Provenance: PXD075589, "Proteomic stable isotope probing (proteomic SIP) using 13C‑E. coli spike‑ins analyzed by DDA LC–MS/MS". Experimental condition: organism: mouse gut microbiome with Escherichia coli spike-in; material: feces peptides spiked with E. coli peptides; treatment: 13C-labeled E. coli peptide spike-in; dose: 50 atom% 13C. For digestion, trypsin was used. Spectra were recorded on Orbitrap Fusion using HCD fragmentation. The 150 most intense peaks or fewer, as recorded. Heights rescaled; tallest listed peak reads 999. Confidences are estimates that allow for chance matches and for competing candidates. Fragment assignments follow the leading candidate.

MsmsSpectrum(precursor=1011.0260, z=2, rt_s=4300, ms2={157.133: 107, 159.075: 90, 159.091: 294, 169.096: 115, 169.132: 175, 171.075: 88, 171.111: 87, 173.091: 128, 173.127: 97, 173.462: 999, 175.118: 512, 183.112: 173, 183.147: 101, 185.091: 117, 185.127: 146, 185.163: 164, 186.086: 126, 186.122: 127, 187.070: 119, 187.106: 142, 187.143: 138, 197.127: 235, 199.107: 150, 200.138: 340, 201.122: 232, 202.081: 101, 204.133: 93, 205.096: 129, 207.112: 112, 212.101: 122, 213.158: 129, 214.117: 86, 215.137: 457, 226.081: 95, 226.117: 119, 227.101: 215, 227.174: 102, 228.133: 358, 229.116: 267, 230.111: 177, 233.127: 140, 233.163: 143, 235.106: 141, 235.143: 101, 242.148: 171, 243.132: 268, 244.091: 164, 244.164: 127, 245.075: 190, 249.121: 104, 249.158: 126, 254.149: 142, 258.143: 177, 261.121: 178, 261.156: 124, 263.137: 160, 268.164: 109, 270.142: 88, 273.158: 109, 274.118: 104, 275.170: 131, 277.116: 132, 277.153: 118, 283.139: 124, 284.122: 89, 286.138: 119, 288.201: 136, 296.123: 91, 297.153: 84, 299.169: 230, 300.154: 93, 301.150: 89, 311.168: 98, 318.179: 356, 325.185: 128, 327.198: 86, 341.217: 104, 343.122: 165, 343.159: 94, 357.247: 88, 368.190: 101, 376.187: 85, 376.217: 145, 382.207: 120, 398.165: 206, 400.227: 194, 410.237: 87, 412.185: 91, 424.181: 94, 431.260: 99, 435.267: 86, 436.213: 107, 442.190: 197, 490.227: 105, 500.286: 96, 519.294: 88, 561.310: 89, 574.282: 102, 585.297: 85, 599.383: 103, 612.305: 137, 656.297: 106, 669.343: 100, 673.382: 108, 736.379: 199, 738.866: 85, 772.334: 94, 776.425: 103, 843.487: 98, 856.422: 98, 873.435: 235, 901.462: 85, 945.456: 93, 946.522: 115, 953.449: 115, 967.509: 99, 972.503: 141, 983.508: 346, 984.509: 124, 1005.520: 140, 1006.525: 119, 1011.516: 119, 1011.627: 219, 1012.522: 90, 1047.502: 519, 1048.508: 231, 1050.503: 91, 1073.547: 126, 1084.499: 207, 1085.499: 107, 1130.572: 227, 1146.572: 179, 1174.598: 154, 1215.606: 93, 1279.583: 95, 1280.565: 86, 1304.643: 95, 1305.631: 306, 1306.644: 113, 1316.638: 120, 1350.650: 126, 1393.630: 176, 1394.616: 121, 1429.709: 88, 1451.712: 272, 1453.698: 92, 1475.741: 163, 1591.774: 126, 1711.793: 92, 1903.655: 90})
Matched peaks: 275.170 y2+ +QK, 376.217 y3+ +T, 736.379 y7+, 873.435 y8+ +H, 972.503 y9+ +V, 1073.547 y10+ +T, 1174.598 y11+ +T, 1305.631 y12+ +M, 1475.741 y14+ +GL, 205.096 b2+ +FG, 318.179 b3+ +I, 431.260 b4+ +L, 258.143 y2-NH3+, 585.297 b6-H2O+, 1130.572 b11-H2O+, 1306.644 y12+ isotope
Match: FGILDGLMTTVHSTTATQK
Assignment confidence: 0.90
Modified residues: none
Elemental formula: C88H145N23O29S
Intensity explained: 12%
Cleavages seen: 12 of 18
Observed mass: 2020.037 Da
Order taken from the database: F1-G2, G6-L7, S13-A16, Q18-K19